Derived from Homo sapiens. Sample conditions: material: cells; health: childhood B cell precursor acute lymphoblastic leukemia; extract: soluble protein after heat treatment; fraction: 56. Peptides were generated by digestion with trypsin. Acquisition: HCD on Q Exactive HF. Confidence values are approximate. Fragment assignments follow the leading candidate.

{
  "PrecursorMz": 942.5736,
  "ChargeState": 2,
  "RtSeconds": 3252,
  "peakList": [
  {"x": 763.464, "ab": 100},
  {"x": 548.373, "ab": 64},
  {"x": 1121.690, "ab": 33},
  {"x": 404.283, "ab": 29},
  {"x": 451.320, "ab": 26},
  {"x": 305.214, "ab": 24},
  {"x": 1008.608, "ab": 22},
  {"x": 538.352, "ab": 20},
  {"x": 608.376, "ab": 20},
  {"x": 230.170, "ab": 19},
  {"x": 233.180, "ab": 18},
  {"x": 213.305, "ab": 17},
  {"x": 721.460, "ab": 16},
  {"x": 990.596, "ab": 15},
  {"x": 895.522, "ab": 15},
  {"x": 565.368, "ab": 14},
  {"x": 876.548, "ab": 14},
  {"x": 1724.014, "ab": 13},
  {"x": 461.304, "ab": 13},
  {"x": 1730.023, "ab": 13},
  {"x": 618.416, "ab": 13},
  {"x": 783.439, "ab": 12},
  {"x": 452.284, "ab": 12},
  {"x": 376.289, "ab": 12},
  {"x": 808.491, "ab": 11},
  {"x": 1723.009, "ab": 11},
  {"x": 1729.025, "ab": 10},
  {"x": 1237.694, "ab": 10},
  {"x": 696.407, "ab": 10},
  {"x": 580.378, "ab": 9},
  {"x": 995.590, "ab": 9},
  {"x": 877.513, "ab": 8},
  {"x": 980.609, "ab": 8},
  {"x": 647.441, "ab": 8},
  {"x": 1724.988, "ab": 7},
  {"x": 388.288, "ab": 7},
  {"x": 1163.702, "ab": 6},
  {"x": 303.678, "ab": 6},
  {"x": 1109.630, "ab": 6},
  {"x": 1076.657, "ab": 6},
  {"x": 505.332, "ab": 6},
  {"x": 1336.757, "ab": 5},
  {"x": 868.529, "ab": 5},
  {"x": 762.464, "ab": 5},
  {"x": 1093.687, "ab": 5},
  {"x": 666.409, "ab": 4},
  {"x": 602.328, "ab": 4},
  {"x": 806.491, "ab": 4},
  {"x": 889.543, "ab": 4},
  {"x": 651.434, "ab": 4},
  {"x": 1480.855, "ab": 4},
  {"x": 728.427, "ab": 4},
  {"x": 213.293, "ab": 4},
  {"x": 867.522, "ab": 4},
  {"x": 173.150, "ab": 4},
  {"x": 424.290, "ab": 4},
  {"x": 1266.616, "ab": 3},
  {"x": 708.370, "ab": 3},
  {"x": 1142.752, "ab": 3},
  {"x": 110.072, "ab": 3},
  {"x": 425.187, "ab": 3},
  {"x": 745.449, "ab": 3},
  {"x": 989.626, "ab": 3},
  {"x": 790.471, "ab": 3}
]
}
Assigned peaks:
- 451.320: y1
- 538.352: y2
- 666.409: y3
- 763.464: y4
- 876.548: y5
- 989.626: y6
- 1076.657: y7
- 1163.702: y8
- 1480.855: y11
- 404.283: b1
- 461.304: b2
- 608.376: b3
- 721.460: b4
- 808.491: b5
- 895.522: b6
- 1008.608: b7
- 1121.690: b8
- 745.449: y4-18
- 790.471: b5-18
- 877.513: b6-18
- 990.596: b7-18
- 376.289: a1
- 580.378: a3
- 867.522: a6
- 980.609: a7
- 1093.687: a8
- 452.284: internal-LLPQ
- 305.214: tag ion
Rank 1: [TMTpro]-VGFLSSLLPQSK[TMTpro]
Assignment confidence: firm, 99%
Mods: a TMTpro tag on the N-terminus and a TMTpro tag on K12; Molecular formula: C75[13C]14H148N16[15N]4O23; Monoisotopic mass: 1883.1377 Da; Precursor error: -2.7 ppm; Matched intensity: 57%; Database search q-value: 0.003; Source protein: WD repeat-containing protein 91 (WDR91, A4D1P6); Position in protein: 259-270; Protein's organism: Homo sapiens; Neutral mass: 1883.133 Da; Order not shown by the fragments: none